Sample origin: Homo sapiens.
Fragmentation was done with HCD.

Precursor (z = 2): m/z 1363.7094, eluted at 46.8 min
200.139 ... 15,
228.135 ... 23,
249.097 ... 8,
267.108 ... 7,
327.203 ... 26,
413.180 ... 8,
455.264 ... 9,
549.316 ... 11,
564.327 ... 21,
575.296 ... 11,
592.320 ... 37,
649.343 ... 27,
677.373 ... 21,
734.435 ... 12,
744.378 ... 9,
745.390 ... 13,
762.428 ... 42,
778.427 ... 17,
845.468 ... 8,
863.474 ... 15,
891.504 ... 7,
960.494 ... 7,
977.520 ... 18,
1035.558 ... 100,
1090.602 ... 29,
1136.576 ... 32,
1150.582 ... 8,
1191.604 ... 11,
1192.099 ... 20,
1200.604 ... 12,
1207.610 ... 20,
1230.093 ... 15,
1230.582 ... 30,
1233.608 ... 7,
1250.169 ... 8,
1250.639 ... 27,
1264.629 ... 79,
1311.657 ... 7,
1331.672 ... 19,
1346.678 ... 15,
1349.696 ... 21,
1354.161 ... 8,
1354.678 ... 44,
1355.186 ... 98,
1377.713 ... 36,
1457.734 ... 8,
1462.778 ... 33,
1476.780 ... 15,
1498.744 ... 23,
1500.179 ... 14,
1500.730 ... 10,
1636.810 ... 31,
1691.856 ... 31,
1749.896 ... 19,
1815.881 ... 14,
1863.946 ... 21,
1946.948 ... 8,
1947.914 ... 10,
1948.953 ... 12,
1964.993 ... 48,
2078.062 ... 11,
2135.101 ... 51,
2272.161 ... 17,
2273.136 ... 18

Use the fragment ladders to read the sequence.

The precursor, m/z 1363.7094 with charge state 2+, has neutral mass 2725.404 Da.

Reading from the C-terminal end, the y series starts at water plus a proton (19.018):
y ion 549.316: +530.298 = a stretch that the mass alone does not identify
y ion 677.373: +128.057 = possibly Q, or A + G (order not shown)
y ion 778.427: +101.054 = T
y ion 891.504: +113.077 = L/I
y ion 1035.558: +144.054 = possibly G + S (order not shown)
y ion 1150.582: +115.024 = D
y ion 1207.610: +57.028 = G
y ion 1264.629: +57.019 = G
y ion 1377.713: +113.084 = L/I
y ion 1476.780: +99.067 = V
y ion 1636.810: +160.030 = C(+57.02)
y ion 1749.896: +113.086 = L/I
y ion 1863.946: +114.050 = N
y ion 1964.993: +101.047 = T
y ion 2078.062: +113.069 = L/I
y ion 2135.101: +57.039 = G
y ion 2272.161: +137.060 = H
From the final y ion to the full peptide (MH+): 454.25 = a stretch that the mass alone does not identify

Series: b; read from: N-terminus; start: a proton (1.007):
b2 228.135: +227.128 = possibly A + R, or L/I + N, or Q + V (order not shown)
b3 327.203: +99.068 = V
b4 455.264: +128.061 = Q
b5 592.320: +137.056 = H
b6 649.343: +57.023 = G
b7 762.428: +113.085 = L/I
b8 863.474: +101.046 = T
b9 977.520: +114.046 = N
b10 1090.602: +113.082 = L/I
b11 1250.639: +160.037 = C(+57.02)
b12 1349.696: +99.057 = V
b13 1462.778: +113.082 = L/I
b ion 1691.856: +229.078 = possibly D + N (order not shown)

So far the sequence reads [gap 227.128]VQHGLTNLC[+57.0215]VLGGD[gap 144.054]LT[gap 128.057][gap 530.298], with masses in place of the unread parts. Mass does not tell L from I, so L stands for either.

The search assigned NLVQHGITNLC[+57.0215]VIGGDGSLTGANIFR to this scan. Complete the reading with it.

227.128: NL, 227.127 by calculation
144.054: GS, 144.053 by calculation
128.057: GA, 128.059 by calculation
530.298: NIFR, 530.297 by calculation
Its calculated mass is 2725.397 Da, and the precursor gives 2725.404.

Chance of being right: 99%
Peaks accounted for:
a2+: 200.139
b2+: 228.135
b3+: 327.203
b4+: 455.264
y4+: 549.316
a5+: 564.327
b5-NH3+: 575.296
b5+: 592.320
b6+: 649.343
y6+: 677.373
a7+: 734.435
b7-NH3+: 745.390
b7+: 762.428
y7+: 778.427
b8-H2O+: 845.468
b8+: 863.474
y8+: 891.504
b9-NH3+: 960.494
b9+: 977.520
y10+: 1035.558
b10+: 1090.602
y22++: 1136.576
y11+: 1150.582
y23-H2O++: 1191.604
y23-NH3++: 1192.099
y23++: 1200.604
y12+: 1207.610
b11-NH3+: 1233.608
b11+: 1250.639
y13+: 1264.629
b12+: 1349.696
prec-NH3++: 1355.186
y14+: 1377.713
b13+: 1462.778
y15+: 1476.780
y16+: 1636.810
b16+: 1691.856
y17+: 1749.896
y18+: 1863.946
y19+: 1964.993
y20+: 2078.062
y21+: 2135.101
y22+: 2272.161